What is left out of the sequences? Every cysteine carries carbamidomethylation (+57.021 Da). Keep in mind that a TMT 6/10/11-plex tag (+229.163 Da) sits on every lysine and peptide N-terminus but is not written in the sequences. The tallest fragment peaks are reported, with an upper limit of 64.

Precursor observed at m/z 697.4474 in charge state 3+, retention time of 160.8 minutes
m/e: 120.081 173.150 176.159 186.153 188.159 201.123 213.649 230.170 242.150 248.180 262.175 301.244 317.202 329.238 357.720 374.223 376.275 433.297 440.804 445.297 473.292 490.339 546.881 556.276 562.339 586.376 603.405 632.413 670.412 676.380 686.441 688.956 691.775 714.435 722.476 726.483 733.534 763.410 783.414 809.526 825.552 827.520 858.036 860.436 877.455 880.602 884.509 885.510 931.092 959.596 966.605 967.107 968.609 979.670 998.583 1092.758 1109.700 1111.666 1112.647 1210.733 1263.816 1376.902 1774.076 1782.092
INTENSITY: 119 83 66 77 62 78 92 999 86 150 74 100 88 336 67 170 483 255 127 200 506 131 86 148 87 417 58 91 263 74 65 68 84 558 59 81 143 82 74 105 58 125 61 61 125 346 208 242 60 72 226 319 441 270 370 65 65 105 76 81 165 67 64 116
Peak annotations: y1 376.275 | y2 733.534 | y3 880.602 | y3++ 440.804 | y4 979.670 | y4++ 490.339 | y5 1092.758 | y5++ 546.881 | y7 1263.816 | y7++ 632.413 | y8 1376.902 | y8++ 688.956 | y10++ 809.526 | b1 317.202 | b2 374.223 | b3 473.292 | b4 586.376 | b5 714.435 | b6 827.520 | b8 998.583 | b9 1111.666 | b10 1210.733 | b12++ 858.036 | a3 445.297 | a5 686.441 | parent-NH3+++ 691.775 | int LQ 242.150 | imm(F) 120.081 | tag ion 230.170
Sequence: SGVLQLGNIVFKK, 0.99
Mass error: -1.3 ppm
Share of listed intensity explained: 58%
Bond coverage: 11 of 12
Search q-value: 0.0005
Protein: Myosin-9 (MYH9, P35579)
Taxon: Homo sapiens
Precursor neutral mass: 2089.320 Da
Specificity: one end was not made by the enzyme
Order taken from the database: G7-N8

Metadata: Sample organism: Homo sapiens. Recorded for this sample: material: lung tissue; clinical group: never-smoker lung adenocarcinoma without EGFR or ALK alteration; extract: tryptic peptides, high-pH reversed-phase fraction, global proteome; fraction: 11. The peptides come from proteins digested with trypsin. Spectra from Q Exactive, fragmentation method HCD.